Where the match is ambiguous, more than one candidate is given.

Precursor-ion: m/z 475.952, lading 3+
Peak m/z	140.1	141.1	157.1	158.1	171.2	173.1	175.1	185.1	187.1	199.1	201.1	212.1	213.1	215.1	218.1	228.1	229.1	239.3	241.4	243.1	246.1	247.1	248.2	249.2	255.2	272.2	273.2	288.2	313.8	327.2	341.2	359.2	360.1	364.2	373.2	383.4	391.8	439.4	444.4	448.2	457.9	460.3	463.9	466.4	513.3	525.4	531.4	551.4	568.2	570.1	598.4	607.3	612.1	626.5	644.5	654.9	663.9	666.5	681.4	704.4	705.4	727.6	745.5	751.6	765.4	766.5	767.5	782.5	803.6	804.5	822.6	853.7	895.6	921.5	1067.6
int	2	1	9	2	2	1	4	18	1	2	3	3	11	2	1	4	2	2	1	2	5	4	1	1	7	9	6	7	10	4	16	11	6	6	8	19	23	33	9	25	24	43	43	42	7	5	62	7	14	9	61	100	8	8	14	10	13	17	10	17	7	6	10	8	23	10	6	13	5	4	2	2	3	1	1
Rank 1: VIKNPETIATAIR
Confidence in the match: 99%
Chemical formula: C63H112N18O19
Bonds covered: 9 of 12
From protein: Threonine synthase (thrC, A0A0H3KG89)
Position in protein: 230-242
Measured neutral mass: 1424.834 Da
Residues the ladder does not order: K3-E6
Fragment assignments: 607.3 [y11++], 531.4 [y5], 598.4 [y11-H2O++], 460.3 [y4], 439.4 [b8-H2O++], 448.2 [b8++], 765.4 [b7-NH3], 391.8 [b7++], 185.1 [a2], 644.5 [y6], 663.9 [y12++], 782.5 [b7], 359.2 [y3], 213.1 [b2], 681.4 [b6], 766.5 [b7-NH3 13C], 745.5 [y7], 654.9 [y12-H2O++], 313.8 [y6-H2O++], 570.1 [b11++], 157.1 [y1-H2O], 626.5 [b12++], 373.2 [y7++], 513.3 [y5-H2O], 288.2 [y2], 364.2 [y7-H2O++], 525.4 [b10-H2O++], 175.1 [y1], 895.6 [b8], 1067.6 [b10]

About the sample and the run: The sample is from Staphylococcus aureus subsp. aureus str. Newman. The study examines how a T-box riboswitch and RNase III/RNase J-mediated RNA decay control the methionine biosynthesis operon metICFE-mdh in Staphylococcus aureus. For proteomics, bacteria grown in chemically defined medium without methionine were given methionine and sampled over time, both for label-free protein quantification and for protein half-life determination by a SILAC-style heavy/light arginine and lysine medium switch. Experimental condition: strain: Newman; material: cells; medium: chemically defined medium without methionine; treatment: methionine addition after methionine deprivation; dose: 10 mM methionine. The digesting enzyme was trypsin. Expect fragment mass errors of up to 0.5 m/z.